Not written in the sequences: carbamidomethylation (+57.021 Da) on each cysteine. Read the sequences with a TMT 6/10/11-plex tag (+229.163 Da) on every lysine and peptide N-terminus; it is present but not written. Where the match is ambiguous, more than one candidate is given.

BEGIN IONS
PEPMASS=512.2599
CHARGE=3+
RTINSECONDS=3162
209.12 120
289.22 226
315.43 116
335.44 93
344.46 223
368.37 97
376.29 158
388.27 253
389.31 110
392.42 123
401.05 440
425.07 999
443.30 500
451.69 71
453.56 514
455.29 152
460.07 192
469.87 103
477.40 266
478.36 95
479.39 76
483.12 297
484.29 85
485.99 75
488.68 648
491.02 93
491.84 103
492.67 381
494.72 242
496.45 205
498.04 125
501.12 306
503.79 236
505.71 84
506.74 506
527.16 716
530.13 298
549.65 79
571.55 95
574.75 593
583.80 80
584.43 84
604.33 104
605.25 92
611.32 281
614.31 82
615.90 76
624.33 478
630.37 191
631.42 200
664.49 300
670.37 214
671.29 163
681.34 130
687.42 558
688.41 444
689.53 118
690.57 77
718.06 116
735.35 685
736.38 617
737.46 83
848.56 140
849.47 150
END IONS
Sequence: MDAGMIGNQVNR (99%)
PTMs: only the fixed ones
Molecular formula: C59[13C]4H108N19[15N]O20S2
Calculated monoisotopic mass: 1533.7595 Da
Intensity explained: 34%
Cleavages seen: 7 of 11
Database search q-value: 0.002
Taxon: Homo sapiens
Observed mass: 1533.758 Da
Stretches of unproven order: M1-A3, N8-Q9, N11-R12
What each peak is: y2 at 289.22, y3 at 388.27, y5 at 630.37, y6 at 687.42, y6^2 at 344.46, y7^2 at 401.05, y9^2 at 494.72, b4 at 604.33, b5 at 735.35, b6 at 848.56, b6^2 at 425.07, b7^2 at 453.56, b9^2 at 574.75, y9-18^2 at 485.99

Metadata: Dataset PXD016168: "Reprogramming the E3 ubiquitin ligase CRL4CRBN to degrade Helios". The sample under study is from Homo sapiens. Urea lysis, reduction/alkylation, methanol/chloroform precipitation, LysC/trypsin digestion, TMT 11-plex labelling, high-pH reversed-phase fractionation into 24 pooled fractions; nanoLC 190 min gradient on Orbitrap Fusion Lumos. Recorded for this sample: run type: fraction series; strain: Jurkat; material: cells; health: T-cell acute lymphoblastic leukemia cell line; time: 4 hours; tmt channels: vehicle (DMSO) x3, ALV1 1 µM, ALV2 1 µM; fraction: 22. Digestion of the proteins employed trypsin. Recorded with CID fragmentation (instrument: Orbitrap Fusion Lumos). Fragment masses are of low resolution, good to about 0.5 m/z.